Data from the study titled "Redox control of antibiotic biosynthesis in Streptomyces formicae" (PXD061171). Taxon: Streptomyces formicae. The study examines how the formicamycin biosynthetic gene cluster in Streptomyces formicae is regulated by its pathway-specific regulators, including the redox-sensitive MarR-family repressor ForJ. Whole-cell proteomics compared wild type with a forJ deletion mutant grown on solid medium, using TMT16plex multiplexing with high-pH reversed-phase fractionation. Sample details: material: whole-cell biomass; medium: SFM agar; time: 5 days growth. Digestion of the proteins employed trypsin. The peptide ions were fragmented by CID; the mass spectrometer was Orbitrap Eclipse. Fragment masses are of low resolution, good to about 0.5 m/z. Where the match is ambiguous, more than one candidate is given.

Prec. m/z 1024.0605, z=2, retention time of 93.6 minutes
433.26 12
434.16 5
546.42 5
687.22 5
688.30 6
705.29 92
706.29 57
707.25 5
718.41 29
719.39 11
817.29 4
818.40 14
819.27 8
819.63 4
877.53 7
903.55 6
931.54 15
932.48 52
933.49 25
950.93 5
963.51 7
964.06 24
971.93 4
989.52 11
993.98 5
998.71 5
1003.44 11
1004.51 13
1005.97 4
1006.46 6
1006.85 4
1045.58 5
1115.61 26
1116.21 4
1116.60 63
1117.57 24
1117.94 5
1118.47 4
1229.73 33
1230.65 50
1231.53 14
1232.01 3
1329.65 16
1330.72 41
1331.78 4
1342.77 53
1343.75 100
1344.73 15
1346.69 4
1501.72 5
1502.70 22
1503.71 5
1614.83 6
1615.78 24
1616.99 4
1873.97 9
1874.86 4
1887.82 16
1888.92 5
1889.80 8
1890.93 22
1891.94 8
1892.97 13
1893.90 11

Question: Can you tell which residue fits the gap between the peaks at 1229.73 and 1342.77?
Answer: The observed gap, 113.04, agrees with the residue mass of leucine or isoleucine (L/I), 113.08.

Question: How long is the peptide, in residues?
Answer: A total of 17 residues.

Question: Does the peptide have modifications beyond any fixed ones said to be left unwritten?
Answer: Yes, it carries a TMTpro tag on the N-terminus.

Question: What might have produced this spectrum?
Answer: (tmtpro)-QLGDVDAILIPGGFGDR - 99%

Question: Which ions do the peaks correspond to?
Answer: b1 433.26, b1 M+1 434.16, b2 546.42, y7-H2O 687.22, y7-NH3 688.30, y7 705.29, b4 718.41, b4 M+1 719.39, y8 818.40, y8 M+1 819.27, y9 931.54, b6 932.48, b6 M+1 933.49, b7 1003.44, y11 1115.61, b8 1116.60, b8 M+1 1117.57, b9 1229.73, y12 1230.65, y12 M+1 1231.53, y13 1329.65, b10 1342.77, y15 1501.72, y16 1614.83

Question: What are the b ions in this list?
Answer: b1, b2, b4, b6, b7, b8, b9 and b10.

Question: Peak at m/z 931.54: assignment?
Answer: The m/z 931.54 peak is y9, meaning the last 9 residues (LIPGGFGDR), charge 1+.

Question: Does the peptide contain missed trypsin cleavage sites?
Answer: The peptide contains none.

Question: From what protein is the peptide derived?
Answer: CTP synthase (pyrG, A0A291Q5H8), residues 354 to 370.